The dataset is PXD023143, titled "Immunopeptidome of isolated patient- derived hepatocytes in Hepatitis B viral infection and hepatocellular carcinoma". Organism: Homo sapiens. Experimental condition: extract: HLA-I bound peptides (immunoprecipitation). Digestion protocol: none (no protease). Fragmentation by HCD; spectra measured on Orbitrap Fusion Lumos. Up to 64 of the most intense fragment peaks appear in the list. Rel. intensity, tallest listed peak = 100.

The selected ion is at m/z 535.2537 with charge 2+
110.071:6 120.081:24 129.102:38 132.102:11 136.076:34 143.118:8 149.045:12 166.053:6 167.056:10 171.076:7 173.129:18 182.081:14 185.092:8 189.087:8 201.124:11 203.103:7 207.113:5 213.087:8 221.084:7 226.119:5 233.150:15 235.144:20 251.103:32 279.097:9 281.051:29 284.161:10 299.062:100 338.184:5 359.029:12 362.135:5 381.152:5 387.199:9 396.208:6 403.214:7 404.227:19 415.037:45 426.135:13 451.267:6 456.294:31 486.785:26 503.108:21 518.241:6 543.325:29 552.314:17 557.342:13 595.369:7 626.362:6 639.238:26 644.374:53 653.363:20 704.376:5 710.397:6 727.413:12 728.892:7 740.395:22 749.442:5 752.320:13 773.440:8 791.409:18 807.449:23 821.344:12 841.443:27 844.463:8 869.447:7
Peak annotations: 132.10 (y1), 456.29 (y4), 543.33 (y5), 644.37 (y6), 791.41 (y7), 396.21 (y7 2+), 279.10 (b2), 426.14 (b3), 626.36 (y6-H2O), 727.41 (y7-CH4SO), 387.20 (y7-H2O 2+), 362.14 (b3-CH4SO), 251.10 (a2), 136.08 (imm Y)
Candidate: DYM[Oxidation]TSPARL (confident)
Theoretical neutral mass: 1068.4910 Da
Matched intensity: 26%
Backbone bonds with an ion: 5 of 8
Residues the ladder does not order: D1-Y2, P6-R8